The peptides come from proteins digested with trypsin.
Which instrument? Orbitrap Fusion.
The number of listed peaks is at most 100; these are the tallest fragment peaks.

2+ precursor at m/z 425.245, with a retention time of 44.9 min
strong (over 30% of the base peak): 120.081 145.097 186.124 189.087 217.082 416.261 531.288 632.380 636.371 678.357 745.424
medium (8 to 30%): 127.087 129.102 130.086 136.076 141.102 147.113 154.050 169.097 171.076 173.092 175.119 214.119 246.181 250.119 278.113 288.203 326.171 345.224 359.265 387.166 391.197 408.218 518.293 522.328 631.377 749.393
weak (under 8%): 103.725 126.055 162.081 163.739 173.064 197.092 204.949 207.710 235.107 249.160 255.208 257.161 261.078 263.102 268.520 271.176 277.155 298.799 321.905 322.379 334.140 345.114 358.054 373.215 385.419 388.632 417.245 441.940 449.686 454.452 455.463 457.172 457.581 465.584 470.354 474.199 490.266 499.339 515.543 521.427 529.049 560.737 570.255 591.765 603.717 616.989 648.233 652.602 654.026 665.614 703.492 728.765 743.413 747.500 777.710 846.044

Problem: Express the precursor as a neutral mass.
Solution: 848.475 Da, which is the difference m/z − 1.00728 multiplied by 2.

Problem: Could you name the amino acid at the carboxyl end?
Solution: It is lysine (K).

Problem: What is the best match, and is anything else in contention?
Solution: NVNYIVK
Probability correct: 98%
Competing matches: none found

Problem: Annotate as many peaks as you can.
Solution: {"a(2)+": 186.124, "y(5)+": 636.371, "y(2)+": 246.181, "y(1)+": 147.113, "y(4)+": 522.328, "y(1)-NH3+": 130.086, "b(2)+": 214.119, "Imm-Y": 136.076, "y(3)+": 359.265, "y(1)-H2O+": 129.102, "b(4)-NH3+": 474.199, "b(2)-NH3+": 197.092}